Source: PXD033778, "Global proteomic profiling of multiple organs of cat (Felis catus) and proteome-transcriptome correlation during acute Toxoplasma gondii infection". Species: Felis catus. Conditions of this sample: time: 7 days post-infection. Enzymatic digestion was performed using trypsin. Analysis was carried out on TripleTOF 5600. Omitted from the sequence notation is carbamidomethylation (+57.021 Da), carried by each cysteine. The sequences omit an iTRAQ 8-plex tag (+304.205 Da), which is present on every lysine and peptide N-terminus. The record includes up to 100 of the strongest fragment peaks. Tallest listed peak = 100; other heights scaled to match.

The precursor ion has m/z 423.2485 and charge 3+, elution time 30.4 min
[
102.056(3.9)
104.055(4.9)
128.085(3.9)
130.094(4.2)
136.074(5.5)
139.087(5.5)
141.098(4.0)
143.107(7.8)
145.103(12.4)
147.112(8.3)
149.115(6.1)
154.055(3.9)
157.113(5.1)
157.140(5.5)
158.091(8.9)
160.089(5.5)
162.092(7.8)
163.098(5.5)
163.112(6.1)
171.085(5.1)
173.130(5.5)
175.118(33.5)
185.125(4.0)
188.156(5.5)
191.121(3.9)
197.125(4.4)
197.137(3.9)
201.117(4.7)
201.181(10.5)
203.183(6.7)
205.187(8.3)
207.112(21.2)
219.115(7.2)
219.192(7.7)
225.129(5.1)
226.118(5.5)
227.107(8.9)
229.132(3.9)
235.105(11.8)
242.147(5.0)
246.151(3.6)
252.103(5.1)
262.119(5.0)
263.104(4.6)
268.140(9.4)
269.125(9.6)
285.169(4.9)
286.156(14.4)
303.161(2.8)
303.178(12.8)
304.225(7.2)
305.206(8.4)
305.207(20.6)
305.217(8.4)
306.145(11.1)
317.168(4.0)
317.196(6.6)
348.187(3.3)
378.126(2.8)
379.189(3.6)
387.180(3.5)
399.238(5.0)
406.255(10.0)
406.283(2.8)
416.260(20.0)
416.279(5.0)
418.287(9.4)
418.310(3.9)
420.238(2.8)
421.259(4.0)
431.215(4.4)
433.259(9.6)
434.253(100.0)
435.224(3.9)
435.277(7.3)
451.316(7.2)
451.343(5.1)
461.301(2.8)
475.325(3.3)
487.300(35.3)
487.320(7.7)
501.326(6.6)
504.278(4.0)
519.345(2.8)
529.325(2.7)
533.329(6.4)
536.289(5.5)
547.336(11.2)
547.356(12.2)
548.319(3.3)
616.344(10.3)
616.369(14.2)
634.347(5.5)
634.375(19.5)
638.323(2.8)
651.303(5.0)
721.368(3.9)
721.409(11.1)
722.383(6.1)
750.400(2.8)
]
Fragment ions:
- 175.118: y1 +R
- 303.178: y2 +Q
- 416.260: y3 +I
- 487.300: y4 +A
- 721.409: y6 +SF
- 434.253: b1 +E
- 547.336: b2 +I
- 634.375: b3 +S
- 158.091: y1-NH3
- 286.156: y2-NH3
- 399.238: y3-NH3
- 529.325: b2-H2O
- 616.369: b3-H2O
- 406.255: a1
- 519.345: a2
- 306.145: int(SFA)
- 102.056: E immonium
Top candidate: EISFAIQR
Assignment confidence: almost certain, 99%
Molecular formula: C50[13C]7H94N15[15N]O16 | Share of listed intensity explained: 38% | Backbone bonds with an ion: 7 of 7 | Protein match: Methylmalonyl-CoA mutase, mitochondrial (MMUT, A0ABI7YG47) | Residues: 596-603 | Observed mass: 1266.724 Da | Order taken from the database: none